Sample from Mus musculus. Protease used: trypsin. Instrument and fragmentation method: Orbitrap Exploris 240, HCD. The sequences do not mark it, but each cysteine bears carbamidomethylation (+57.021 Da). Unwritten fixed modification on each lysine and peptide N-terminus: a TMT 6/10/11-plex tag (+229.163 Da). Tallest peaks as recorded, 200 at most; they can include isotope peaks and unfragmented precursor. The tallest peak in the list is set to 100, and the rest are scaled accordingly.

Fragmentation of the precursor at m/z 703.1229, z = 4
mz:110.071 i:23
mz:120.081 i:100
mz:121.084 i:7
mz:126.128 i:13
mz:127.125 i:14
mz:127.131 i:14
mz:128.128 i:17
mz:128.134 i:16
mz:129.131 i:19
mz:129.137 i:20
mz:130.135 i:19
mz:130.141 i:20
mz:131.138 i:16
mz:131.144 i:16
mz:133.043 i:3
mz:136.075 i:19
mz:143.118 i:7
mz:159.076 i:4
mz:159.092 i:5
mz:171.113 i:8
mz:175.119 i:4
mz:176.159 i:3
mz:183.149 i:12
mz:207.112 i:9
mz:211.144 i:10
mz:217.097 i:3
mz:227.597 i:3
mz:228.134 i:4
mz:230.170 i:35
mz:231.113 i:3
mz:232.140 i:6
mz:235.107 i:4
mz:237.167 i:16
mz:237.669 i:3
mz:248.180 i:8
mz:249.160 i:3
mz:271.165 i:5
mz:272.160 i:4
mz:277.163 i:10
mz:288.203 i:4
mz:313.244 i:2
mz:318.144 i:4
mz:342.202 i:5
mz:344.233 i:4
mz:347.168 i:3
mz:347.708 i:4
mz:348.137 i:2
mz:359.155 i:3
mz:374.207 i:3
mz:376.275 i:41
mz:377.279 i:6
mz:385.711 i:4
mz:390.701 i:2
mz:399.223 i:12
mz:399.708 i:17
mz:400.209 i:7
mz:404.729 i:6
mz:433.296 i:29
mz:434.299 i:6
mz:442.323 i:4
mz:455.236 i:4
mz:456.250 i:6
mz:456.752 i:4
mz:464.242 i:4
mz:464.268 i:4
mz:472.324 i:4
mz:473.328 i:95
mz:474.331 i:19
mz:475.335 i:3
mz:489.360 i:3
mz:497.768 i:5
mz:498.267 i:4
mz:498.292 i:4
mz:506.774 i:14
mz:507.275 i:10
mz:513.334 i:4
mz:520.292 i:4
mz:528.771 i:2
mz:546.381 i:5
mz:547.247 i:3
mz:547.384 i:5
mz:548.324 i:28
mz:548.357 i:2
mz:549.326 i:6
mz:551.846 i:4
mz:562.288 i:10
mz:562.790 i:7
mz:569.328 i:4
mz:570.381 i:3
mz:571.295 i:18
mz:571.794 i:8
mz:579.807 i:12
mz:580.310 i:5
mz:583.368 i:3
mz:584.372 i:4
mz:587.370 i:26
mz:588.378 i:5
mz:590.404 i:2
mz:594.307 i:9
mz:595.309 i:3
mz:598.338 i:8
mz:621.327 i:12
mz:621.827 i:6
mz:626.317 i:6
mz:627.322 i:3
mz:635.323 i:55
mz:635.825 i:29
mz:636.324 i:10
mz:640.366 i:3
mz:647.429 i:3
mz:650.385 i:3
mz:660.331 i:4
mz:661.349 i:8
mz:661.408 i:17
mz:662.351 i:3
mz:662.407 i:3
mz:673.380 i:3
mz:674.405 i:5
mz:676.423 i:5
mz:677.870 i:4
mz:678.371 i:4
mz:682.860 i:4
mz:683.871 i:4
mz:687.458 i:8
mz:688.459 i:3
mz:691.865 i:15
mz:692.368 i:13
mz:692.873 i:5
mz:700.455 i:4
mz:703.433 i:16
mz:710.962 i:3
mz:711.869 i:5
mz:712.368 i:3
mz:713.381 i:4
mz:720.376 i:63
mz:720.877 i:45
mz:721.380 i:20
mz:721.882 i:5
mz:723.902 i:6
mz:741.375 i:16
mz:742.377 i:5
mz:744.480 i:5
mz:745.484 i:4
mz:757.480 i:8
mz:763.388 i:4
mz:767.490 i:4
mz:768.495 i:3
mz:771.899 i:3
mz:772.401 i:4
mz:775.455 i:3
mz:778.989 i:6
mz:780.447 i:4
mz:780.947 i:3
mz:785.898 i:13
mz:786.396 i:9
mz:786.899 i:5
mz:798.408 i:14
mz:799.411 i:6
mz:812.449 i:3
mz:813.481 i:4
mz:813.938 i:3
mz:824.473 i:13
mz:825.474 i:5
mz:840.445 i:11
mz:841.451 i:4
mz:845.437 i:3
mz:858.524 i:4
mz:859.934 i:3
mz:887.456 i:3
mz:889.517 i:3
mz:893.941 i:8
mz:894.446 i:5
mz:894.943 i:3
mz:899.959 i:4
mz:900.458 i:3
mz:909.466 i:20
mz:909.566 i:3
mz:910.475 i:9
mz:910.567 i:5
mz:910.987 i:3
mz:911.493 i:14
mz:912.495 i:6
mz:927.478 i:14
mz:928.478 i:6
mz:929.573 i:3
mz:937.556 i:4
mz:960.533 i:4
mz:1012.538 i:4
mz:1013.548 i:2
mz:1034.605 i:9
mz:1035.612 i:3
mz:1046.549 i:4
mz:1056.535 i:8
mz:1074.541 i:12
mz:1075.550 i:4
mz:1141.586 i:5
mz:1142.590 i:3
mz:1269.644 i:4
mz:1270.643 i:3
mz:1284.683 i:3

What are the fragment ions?
110.071 → immonium H
120.081 → immonium F
121.084 → immonium F iso1
126.128 → reporter ion
127.125 → reporter ion
127.131 → reporter ion
128.128 → reporter ion
128.134 → reporter ion
129.131 → reporter ion
129.137 → reporter ion
130.135 → reporter ion
130.141 → reporter ion
131.138 → reporter ion
131.144 → reporter ion
143.118 → internal IG-CO
159.076 → internal TG
159.092 → immonium W
171.113 → internal IG
207.112 → internal FS-CO
217.097 → internal FS-H2O
228.134 → internal LN
230.170 → tag ion
235.107 → internal FS
237.167 → y2++
237.669 → y2++ iso1
272.160 → internal TGL
359.155 → internal TEQ
376.275 → y1
377.279 → y1 iso1
390.701 → b5-H2O++
399.708 → b5++
400.209 → b5++ iso1
456.250 → b6++
456.752 → b6++ iso1
473.328 → y2
474.331 → y2 iso1
475.335 → y2 iso2
497.768 → b7-H2O++
498.267 → b7-H2O++ iso1
506.774 → b7++
507.275 → b7++ iso1
562.288 → b8-H2O++
562.790 → b8-H2O++ iso1
571.295 → b8++
571.794 → b8++ iso1
587.370 → y3
588.378 → y3 iso1
626.317 → b9-H2O++
635.323 → b9++
635.825 → b9++ iso1
636.324 → b9++ iso2
661.349 → b4
662.351 → b4 iso1
682.860 → b10-H2O++
691.865 → b10++
692.368 → b10++ iso1
692.873 → b10++ iso2
700.455 → y4
711.869 → b11-NH3++
712.368 → b11-NH3++ iso1
720.376 → b11++
720.877 → b11++ iso1
721.380 → b11++ iso2
721.882 → b11++ iso3
757.480 → y5
785.898 → b12++
786.396 → b12++ iso1
786.899 → b12++ iso2
798.408 → b5
799.411 → b5 iso1
858.524 → y6
893.941 → b14-H2O++
894.446 → b14-H2O++ iso1
894.943 → b14-H2O++ iso2
911.493 → b6
912.495 → b6 iso1
1012.538 → b7
1013.548 → b7 iso1
1141.586 → b8
1142.590 → b8 iso1
1269.644 → b9
1270.643 → b9 iso1

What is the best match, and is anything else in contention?
GTWSHITEQIGMFSFTGLNPK - 0.99